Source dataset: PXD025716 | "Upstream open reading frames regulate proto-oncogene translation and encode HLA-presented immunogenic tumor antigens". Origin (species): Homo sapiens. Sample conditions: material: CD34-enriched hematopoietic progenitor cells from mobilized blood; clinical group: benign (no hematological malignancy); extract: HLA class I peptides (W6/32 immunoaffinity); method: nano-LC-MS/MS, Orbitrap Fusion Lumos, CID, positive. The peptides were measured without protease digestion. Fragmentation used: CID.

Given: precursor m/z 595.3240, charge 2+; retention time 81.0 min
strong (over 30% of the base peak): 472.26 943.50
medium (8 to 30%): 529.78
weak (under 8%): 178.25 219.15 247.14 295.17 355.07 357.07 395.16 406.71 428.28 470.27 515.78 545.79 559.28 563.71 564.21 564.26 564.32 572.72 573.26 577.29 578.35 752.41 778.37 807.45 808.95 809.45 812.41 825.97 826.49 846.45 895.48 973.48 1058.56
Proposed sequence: VFPFRTFYL
Estimated probability: 99%
PTMs: none
Chemical formula: C62H84N12O12
Monoisotopic mass: 1188.6332 Da
Precursor error: +0.2 ppm
Share of listed intensity explained: 79%
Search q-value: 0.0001
From protein: Dual adapter for phosphotyrosine and 3-phosphotyrosine and 3-phosphoinositide (DAPP1, Q9UN19)
Order taken from the database: F4-F7
Annotated peaks: 219.15 = a2; 247.14 = b2; 295.17 = y2; 472.26 = y7++; 529.78 = b8++; 545.79 = y8++; 812.41 = int. PFRTFY; 846.45 = y6; 895.48 = b7; 943.50 = y7; 1058.56 = b8